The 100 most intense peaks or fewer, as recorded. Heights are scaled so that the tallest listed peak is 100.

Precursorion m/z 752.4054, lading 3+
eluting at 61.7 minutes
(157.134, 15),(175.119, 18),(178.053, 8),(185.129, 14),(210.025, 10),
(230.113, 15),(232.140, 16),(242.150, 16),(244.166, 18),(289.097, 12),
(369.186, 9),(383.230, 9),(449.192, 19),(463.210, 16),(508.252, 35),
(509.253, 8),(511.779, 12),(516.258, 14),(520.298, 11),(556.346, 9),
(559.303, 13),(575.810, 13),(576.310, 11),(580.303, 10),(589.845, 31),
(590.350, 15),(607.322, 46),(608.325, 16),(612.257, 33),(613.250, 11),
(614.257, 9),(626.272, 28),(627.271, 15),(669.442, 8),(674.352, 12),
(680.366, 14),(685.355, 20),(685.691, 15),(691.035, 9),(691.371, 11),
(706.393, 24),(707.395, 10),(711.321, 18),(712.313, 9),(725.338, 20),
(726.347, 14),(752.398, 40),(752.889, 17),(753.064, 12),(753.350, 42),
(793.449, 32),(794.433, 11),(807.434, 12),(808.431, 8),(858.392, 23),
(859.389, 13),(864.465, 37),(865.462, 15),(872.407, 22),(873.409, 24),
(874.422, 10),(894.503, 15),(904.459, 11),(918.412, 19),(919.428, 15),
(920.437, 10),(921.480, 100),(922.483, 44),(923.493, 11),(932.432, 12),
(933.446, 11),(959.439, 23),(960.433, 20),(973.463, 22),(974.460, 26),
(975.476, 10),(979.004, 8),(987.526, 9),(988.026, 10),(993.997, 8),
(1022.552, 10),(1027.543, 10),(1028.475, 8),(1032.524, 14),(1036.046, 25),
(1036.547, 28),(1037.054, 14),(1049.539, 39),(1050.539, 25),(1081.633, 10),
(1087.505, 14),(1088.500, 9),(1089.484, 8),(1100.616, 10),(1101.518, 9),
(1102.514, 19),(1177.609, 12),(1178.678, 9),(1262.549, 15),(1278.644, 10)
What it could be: {"LAPPDKELITQQGGTVVFEGR": 0.99}
Modifications: none
Elemental formula: C100H163N27O32
Monoisotopic mass: 2254.1957 Da
Mass error: -0.6 ppm
Intensity explained: 40%
Bonds covered: 13 of 20
Organism: Ectocarpus siliculosus
Labelled peaks: 175.12 y1; 232.14 y2; 508.25 y4; 607.32 y5; 706.39 y6; 807.43 y7; 864.47 y8; 921.48 y9; 1049.54 y10; 1177.61 y11; 1278.64 y12; 987.53 y18^2; 1036.05 y19^2; 691.04 y19^3; 185.13 b2; 904.46 y9-17; 1032.52 y10-17; 580.30 y11-18^2; 979.00 y18-17^2; 1027.54 y19-17^2; 157.13 a2; 680.37 internal PPDKEL; 509.25 y4 M+1; 608.33 y5 M+1; 691.37 y19^3 M+1; 707.40 y6 M+1; 808.43 y7 M+1; 865.46 y8 M+1; 922.48 y9 M+1; 923.49 y9 M+2; 988.03 y18^2 M+1; 1036.55 y19^2 M+1; 1037.05 y19^2 M+2; 1050.54 y10 M+1

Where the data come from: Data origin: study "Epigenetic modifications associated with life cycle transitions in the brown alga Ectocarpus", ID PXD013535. Sample from Ectocarpus siliculosus. Sample conditions: strain: Ec32; material: histones from isolated nuclei; extract: acid-extracted histones, SDS-PAGE gel band, protease digest. Protease used: trypsin. The peptide ions were fragmented by HCD; the mass spectrometer was Q Exactive HF-X.